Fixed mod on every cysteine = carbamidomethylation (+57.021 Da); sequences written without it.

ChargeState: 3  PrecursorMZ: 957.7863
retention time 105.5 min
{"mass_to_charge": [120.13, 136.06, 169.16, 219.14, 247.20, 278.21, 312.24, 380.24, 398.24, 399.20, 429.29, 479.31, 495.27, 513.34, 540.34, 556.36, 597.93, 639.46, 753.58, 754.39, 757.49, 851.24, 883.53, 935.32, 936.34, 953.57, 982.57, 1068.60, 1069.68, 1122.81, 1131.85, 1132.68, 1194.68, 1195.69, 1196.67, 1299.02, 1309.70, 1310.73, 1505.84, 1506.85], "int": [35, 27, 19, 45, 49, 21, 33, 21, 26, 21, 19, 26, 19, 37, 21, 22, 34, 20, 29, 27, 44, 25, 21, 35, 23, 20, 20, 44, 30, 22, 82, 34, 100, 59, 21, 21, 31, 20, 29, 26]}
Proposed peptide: VFYSLPDGKDPFPVDPDVEDVFDMK (firm)
Mods: none
Molecular formula: C133H191N27O42S
Monoisotopic mass: 2870.3361 Da
Error: +0.4 ppm
Cleavages seen: 10 of 24
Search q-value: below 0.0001
Source protein: Cytochrome c oxidase subunit, putative (TGME49_209260, A0A125YN86)
Protein positions: 235-259
Taxon: Toxoplasma gondii
Precursor neutral mass: 2870.337 Da
Residues whose order the peaks leave open: V1-F2, Y3-L5, P6-F12, P13-V14, P16-D17, E19-D20, F22-D23, M24-K25
Fragment ions: 120.13: imm F, 136.06: imm Y, 219.14: a2, 247.20: b2, 278.21: y2, 479.31: b4-18, 540.34: y4, 597.93: y10^2, 639.46: y5, 753.58: y13^2, 883.53: y7, 982.57: y8, 1122.81: b10 or y20-18^2, 1131.85: y20^2, 1194.68: y10, 1195.69: y10 13C, 1309.70: y11, 1310.73: y11 13C, 1505.84: y13, 1506.85: y13 13C

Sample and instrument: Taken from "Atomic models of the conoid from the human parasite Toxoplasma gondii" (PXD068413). Species: Toxoplasma gondii. For digestion, trypsin was used. Data were collected on Orbitrap Eclipse. MS2 resolution: low (0.5 m/z tolerance).